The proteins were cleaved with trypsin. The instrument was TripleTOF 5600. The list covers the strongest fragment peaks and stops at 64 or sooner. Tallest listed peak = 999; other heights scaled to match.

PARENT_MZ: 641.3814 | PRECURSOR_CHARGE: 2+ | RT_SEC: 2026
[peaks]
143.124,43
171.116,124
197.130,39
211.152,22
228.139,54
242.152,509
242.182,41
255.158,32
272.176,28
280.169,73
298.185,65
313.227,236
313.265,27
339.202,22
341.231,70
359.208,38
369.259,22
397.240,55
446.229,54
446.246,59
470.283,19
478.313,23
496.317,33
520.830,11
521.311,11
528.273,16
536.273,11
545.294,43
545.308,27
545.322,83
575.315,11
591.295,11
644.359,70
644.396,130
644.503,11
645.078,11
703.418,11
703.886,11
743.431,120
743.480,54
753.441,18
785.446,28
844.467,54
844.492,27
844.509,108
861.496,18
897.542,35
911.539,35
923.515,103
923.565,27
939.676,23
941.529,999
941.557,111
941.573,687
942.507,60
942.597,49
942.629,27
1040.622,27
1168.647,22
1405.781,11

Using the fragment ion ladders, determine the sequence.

The precursor has m/z 641.3814 and charge 2+, which gives a neutral mass of 1280.748 Da.

y series, read from the C-terminus, starting from water plus a proton (19.018):
y2 272.176: +253.158 = a gap (could be P + R, in either order)
y3 359.208: +87.032 = S
y4 446.229: +87.021 = S
y5 545.308: +99.079 = V
y6 644.359: +99.051 = V
y7 743.431: +99.072 = V
y8 844.492: +101.061 = T
y9 941.529: +97.037 = P
y? 1168.647: +227.118 = a gap (could be L/I + N, or Q + V, in either order)
The gap from the last y ion to the whole peptide (MH+) is 113.11, which corresponds to L/I

The b ions, taken from the N-terminus, build up from a proton (1.007):
b2 171.116: +170.109 = a gap (could be A + V, or G + L/I, in either order)
b3 242.152: +71.036 = A
b4 341.231: +99.079 = V
b? 923.565: +582.334 = a gap, not read here
Final b -> MH+ less water: 340.18 = a gap, not read here

b 171.116 plus y 1168.647 differs from the neutral mass plus two protons by 57.00 = G

The steps fix LGAVPTVVVSS(253.158 Da), where a mass stands for residues that they leave open. Any L could be I.

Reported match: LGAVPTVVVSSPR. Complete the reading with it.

- PR: calculated 253.154, observed 253.158
The whole peptide comes to 1280.745 Da, against 1280.748 measured.

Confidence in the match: 99%
Matched peaks: 272.176 = y2 | 359.208 = y3 | 446.229 = y4 | 545.308 = y5 | 644.359 = y6 | 743.431 = y7 | 844.492 = y8 | 941.529 = y9 | 1040.622 = y10 | 520.830 = y10++ | 1168.647 = y12 | 171.116 = b2 | 242.152 = b3 | 341.231 = b4 | 923.565 = b10 | 528.273 = y5-NH3 | 923.515 = y9-H2O | 521.311 = b6-H2O | 143.124 = a2 | 313.227 = a4 | 197.130 = internal VP | 228.139 = internal GAV | 496.317 = internal PTVVV